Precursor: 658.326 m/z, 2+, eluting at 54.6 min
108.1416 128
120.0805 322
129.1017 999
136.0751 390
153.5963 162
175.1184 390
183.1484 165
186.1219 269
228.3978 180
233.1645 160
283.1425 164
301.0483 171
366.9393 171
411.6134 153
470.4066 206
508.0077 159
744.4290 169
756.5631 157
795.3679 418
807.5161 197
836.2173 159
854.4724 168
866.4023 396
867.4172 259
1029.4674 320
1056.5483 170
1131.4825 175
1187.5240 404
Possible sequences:
#1 KGTYAYFYFR | very high
Chemical formula: C66H86N14O15
Intensity explained: 41%
Bond coverage: 6 of 9
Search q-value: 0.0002
Protein's organism: Nitrospira moscoviensis
Measured neutral mass: 1314.637 Da
Order not shown by the fragments: Y6-F9
Fragment ions:
Imm-F	120.08
Imm-Y	136.08
y1	175.12
b2	186.12
y5	795.37
y6	866.40
y7	1029.47
y9	1187.52

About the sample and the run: Organism(s): Nitrospira moscoviensis. Sample conditions: run type: fraction series; strain: M-1; genome: NZ_CP011801.1; material: cells; medium: NOB mineral salts medium with nitrite; setting: membrane bioreactor, steady state; extract: soluble protein fraction, high pH reversed-phase fractionated; fraction: high pH fraction 7. Proteolysis: trypsin. The peptides were measured on Q Exactive.